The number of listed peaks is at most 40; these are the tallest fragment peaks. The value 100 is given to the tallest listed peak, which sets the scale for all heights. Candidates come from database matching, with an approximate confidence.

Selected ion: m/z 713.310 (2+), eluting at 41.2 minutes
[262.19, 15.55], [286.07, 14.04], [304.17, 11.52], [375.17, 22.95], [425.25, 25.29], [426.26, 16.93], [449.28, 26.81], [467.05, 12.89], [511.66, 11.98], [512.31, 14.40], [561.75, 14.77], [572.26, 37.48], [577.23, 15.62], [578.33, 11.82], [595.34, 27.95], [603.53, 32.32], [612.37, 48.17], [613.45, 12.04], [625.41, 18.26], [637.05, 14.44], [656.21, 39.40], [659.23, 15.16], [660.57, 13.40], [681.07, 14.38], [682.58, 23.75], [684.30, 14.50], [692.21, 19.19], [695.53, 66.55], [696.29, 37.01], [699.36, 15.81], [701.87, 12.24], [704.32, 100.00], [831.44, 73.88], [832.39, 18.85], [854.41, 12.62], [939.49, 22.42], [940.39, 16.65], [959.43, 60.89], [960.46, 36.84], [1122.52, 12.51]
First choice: SDTYQDGSFYSR
Confidence: confident
Modifications: none
Formula: C61H84N16O24
Order taken from the database: S1-D2, D6-G7, S11-R12
Labelled peaks: 262.19 y2+ | 286.07 b3-H2O+ | 304.17 b3+ | 425.25 y3+ | 449.28 b4-H2O+ | 561.75 y9++ | 572.26 y4+ | 577.23 b5-H2O+ | 595.34 b5+ | 612.37 y10++ | 659.23 y5+ | 692.21 b6-H2O+ | 699.36 y6-NH3+ | 704.32 precursor-H2O++ | 831.44 y7+ | 832.39 y7+ M+1 | 854.41 b8+ | 959.43 y8+ | 960.46 y8+ M+1 | 1122.52 y9+

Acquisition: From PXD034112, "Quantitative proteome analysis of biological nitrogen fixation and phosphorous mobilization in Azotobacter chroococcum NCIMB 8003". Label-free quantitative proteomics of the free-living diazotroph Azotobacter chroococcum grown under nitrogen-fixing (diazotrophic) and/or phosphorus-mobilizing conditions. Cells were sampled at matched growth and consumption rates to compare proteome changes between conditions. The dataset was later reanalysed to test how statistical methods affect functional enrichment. Conditions of this sample: organism: Azotobacter chroococcum; strain: NCIMB 8003; material: cells. The peptides result from digestion with trypsin. Run on Orbitrap Fusion, fragmented with CID. Fragment masses are of low resolution, good to about 0.5 m/z.